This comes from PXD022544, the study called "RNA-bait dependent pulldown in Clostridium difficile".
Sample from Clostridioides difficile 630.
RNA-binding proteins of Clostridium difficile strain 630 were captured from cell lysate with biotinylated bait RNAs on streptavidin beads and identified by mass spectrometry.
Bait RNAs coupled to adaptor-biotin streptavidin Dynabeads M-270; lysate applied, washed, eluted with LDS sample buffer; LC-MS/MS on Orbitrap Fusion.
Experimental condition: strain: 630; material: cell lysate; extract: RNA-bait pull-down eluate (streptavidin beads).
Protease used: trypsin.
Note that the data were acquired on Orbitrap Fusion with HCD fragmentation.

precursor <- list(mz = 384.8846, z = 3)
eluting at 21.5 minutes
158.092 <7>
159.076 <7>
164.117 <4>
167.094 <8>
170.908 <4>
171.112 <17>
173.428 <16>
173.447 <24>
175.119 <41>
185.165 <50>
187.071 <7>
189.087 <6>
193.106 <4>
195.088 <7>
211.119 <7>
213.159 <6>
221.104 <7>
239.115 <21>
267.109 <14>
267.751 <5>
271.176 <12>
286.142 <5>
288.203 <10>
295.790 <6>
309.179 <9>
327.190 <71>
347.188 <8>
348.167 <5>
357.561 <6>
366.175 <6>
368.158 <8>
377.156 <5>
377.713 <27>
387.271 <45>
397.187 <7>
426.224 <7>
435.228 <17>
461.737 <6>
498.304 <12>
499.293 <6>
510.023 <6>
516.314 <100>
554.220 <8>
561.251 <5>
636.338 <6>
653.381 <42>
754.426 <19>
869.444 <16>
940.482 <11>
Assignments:
- 516.314: y4
- 327.190: y5++
- 185.165: a2
- 387.271: y3
- 175.119: y1
- 377.713: y6++
- 239.115: internal TH
- 754.426: y6
- 171.112: internal VA
- 435.228: y7++
- 869.444: y7
- 267.109: internal HE
- 498.304: y4-H2O
- 271.176: y2-NH3
- 940.482: y8
- 288.203: y2
- 347.188: y9+++
- 368.158: internal THE
- 158.092: y1-NH3
- 187.071: internal AD
- 221.104: internal TH-H2O
- 159.076: internal AD-CO
- 426.224: y7-H2O++
- 211.119: internal TH-CO
- 213.159: b2
- 461.737: y8-H2O++
- 499.293: y4-NH3
- 366.175: internal HEV
- 348.167: internal HEV-H2O
- 286.142: internal VAD
First choice: IVADTHEVLR, secure, 99%
Modifications: none; Formula: C50H85N15O16; Precursor error: +1.8 ppm; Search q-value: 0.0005; From protein: Methionine aminopeptidase (map1, Q18CI4); Order not fixed by the main ion series: none